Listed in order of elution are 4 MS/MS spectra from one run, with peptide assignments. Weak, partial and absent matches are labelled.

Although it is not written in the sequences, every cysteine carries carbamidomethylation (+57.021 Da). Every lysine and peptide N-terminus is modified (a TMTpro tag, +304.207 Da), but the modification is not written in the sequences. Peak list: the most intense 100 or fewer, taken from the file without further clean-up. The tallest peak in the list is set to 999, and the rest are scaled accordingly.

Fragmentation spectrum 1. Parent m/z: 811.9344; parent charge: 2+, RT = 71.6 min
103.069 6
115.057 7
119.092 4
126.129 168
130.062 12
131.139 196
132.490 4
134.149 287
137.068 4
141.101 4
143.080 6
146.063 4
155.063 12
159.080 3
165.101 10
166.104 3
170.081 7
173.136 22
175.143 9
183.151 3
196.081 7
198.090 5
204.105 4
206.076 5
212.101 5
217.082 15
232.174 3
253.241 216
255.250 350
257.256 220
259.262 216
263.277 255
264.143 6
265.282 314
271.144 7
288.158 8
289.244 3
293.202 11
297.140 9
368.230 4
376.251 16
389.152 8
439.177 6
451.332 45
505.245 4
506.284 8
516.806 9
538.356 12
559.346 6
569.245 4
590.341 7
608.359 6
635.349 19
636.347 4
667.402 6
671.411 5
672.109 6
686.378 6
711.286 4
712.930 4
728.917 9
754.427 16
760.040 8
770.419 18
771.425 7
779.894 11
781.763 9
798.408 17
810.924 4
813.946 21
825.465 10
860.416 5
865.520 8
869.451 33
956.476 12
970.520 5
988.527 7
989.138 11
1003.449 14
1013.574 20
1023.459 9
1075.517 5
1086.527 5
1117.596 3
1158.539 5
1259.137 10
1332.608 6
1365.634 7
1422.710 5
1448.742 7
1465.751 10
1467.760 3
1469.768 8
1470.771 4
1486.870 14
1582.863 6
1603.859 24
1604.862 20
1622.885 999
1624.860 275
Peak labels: 538.356 (y2 +SK) | 667.402 (y3 +E) | 754.427 (y4 +S) | 825.465 (y5 +A) | 988.527 (y6 +Y) | 376.251 (b1 +A) | 635.349 (b3 +MQ) | 798.408 (b4 +Y) | 869.451 (b5 +A) | 956.476 (b6 +S) | 970.520 (y6-H2O) | 770.419 (a4) | 126.129 (reporter) | 131.139 (reporter) | 134.149 (reporter) | 636.347 (b3 iso1) | 771.425 (a4 iso1)
Possible peptides:
  AMQYASESK (fairly confident, 90%)

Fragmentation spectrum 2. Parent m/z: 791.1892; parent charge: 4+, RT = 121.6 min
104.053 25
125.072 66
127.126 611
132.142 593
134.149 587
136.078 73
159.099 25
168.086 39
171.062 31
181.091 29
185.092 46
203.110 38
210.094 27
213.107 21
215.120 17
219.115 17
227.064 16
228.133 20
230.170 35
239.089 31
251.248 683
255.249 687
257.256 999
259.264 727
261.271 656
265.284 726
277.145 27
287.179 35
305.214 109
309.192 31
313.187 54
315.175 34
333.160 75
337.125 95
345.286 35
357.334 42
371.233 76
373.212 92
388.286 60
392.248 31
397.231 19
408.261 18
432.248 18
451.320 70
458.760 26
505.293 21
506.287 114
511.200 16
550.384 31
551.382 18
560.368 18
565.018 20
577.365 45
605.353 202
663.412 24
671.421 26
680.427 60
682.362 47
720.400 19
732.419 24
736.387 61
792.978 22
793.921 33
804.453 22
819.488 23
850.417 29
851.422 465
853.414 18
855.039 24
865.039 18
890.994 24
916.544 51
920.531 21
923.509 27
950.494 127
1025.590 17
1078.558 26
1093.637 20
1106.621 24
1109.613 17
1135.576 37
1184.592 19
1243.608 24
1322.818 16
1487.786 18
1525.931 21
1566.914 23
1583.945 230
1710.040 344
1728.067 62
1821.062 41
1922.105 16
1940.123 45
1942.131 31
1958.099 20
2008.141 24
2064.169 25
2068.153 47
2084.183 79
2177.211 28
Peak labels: 451.320 (y1 +K) | 550.384 (y2 +V) | 680.427 (y6++) | 1710.040 (y10) | 1940.123 (y12 +TE) | 2084.183 (y14 +GS) | 1106.621 (y15++ +Q) | 392.248 (b1 +S) | 506.287 (b2 +N) | 605.353 (b3 +V) | 736.387 (b4 +M) | 851.422 (b5 +D) | 950.494 (b6 +V) | 1078.558 (b7 +Q) | 1135.576 (b8 +G) | 671.421 (y6-H2O++) | 1525.931 (y8-H2O) | 1821.062 (y11-H2O) | 1922.105 (y12-H2O) | 577.365 (a3) | 104.053 (imm. M) | 136.078 (imm. Y) | 305.214 (cleaved tag) | 127.126 (reporter) | 132.142 (reporter) | 134.149 (reporter) | 551.382 (y2 iso1)
Possible peptides:
  SNVMDVQGSTEPS(-h2o)AIKDYVVK (doubtful, 30%)
  SNVMDVQGSTEPSAIKD(-h2o)YVVK (doubtful, 25%)
  SNVMDVQGST(-h2o)EPSAIKDYVVK (doubtful, 15%)
  SNVMDVQGSTE(-h2o)PSAIKDYVVK (doubtful, 10%)
The doubt is over which residue is modified.

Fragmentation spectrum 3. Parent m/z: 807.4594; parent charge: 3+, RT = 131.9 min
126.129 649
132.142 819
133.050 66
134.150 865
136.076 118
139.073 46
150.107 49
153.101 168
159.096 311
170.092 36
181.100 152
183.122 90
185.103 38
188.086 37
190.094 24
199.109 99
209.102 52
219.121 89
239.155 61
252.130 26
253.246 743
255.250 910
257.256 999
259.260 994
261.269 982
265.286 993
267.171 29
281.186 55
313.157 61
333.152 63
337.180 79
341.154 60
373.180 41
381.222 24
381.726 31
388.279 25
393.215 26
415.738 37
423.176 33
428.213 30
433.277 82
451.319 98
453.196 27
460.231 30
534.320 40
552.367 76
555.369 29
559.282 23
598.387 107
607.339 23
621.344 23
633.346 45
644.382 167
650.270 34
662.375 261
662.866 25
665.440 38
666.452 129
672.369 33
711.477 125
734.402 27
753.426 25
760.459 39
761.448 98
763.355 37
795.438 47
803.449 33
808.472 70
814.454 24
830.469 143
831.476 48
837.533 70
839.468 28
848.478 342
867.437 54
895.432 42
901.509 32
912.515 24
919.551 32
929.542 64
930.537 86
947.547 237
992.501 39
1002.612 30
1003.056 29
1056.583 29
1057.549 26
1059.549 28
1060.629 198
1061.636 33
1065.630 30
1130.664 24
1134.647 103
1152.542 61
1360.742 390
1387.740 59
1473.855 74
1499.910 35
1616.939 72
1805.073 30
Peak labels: 451.319 (y1 +K) | 598.387 (y2 +F) | 711.477 (y3 +L) | 1134.647 (y8) | 1360.742 (y10 +PE) | 830.469 (y13++ +SVL) | 433.277 (b1 +Q) | 534.320 (b2 +T) | 662.375 (b3 +Q) | 761.448 (b4 +V) | 848.478 (b5 +S) | 947.547 (b6 +V) | 1060.629 (b7 +L) | 929.542 (b6-H2O) | 919.551 (a6) | 126.129 (reporter) | 132.142 (reporter) | 134.150 (reporter) | 1061.636 (b7 iso1)
Possible peptides:
  QTQVSVLPEGGET(-h2o)PLFK (leaning, 65%)
  QTQVSVLPEGGE(-h2o)TPLFK (doubtful, 25%)
The doubt is over which residue is modified.

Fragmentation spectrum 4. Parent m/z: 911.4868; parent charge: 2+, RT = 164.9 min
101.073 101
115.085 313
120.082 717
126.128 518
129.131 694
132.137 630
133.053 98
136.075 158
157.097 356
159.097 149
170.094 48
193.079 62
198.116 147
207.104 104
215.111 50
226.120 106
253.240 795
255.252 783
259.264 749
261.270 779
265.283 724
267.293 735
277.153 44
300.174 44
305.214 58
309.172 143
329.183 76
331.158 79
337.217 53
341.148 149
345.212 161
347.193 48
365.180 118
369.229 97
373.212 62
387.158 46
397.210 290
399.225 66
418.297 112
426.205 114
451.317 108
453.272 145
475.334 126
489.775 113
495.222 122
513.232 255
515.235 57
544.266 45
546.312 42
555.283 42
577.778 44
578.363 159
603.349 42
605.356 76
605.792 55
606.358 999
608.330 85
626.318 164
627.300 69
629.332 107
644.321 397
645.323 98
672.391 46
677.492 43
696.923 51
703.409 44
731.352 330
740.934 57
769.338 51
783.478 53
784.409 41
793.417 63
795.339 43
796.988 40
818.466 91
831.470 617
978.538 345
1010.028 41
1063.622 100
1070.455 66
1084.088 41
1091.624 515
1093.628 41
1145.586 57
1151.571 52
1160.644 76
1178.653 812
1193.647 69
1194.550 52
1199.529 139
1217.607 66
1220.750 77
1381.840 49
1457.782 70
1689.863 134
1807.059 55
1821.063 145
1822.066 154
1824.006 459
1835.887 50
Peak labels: 347.193 (y3 +QSL) | 644.321 (y6 +PEA) | 731.352 (y7 +S) | 418.297 (b1 +L) | 606.358 (b3 +GM) | 703.409 (b4 +P) | 831.470 (b5 +Q) | 978.538 (b6 +F) | 1091.624 (b7 +L) | 1178.653 (b8 +S) | 329.183 (y3-H2O) | 626.318 (y6-H2O) | 627.300 (y6-NH3) | 1160.644 (b8-H2O) | 1457.782 (b11-H2O) | 578.363 (a3) | 1063.622 (a7) | 513.232 (int(PEAQS)) | 120.082 (imm. F) | 305.214 (cleaved tag) | 126.128 (reporter) | 129.131 (reporter) | 132.137 (reporter) | 645.323 (y6 iso1)
Possible peptides:
  LGMPQFLSPEAQSL (confident, 99%)

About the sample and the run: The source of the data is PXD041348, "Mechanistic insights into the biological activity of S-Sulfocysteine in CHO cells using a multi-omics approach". Sample from Cricetulus griseus. Recorded for this sample: run type: fraction series; strain: CHO-K1 GS; material: cells; extract: tryptic peptides, high pH reversed-phase fraction; fraction: fraction 3. Digestion: trypsin. Instrument = timsTOF Pro.